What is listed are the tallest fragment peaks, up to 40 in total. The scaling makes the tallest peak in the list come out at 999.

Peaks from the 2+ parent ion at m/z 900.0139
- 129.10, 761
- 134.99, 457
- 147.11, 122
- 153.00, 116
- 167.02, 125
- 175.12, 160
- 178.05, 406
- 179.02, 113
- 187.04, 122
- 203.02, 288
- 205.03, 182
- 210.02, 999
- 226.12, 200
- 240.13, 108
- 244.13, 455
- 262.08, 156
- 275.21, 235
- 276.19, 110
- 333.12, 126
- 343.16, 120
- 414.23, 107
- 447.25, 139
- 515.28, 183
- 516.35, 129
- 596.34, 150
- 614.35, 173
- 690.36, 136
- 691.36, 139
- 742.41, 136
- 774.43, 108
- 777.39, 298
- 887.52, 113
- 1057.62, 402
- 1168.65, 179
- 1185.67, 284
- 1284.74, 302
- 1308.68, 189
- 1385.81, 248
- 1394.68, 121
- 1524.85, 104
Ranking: {"GIDKTVQGLIEELQKK": "99%"}
Chemical formula: C79H139N21O26; Monoisotopic mass: 1798.0200 Da; Mass error: -3.8 ppm; Order taken from the database: G1-K4, G8-L9, L13-Q14
Assigned peaks:
m/z 129.10: y(1)-H2O
m/z 147.11: y(1)
m/z 275.21: y(2)
m/z 414.23: b(4)
m/z 515.28: b(5)
m/z 516.35: y(4)
m/z 596.34: b(6)-H2O
m/z 614.35: b(6)
m/z 742.41: b(7)
m/z 774.43: y(6)
m/z 887.52: y(7)
m/z 1057.62: y(9)
m/z 1168.65: y(10)-NH3
m/z 1185.67: y(10)
m/z 1284.74: y(11)
m/z 1385.81: y(12)
m/z 1524.85: b(14)

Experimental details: Biological source: Arabidopsis thaliana. Cleavage enzyme: trypsin. Spectra from Q Exactive.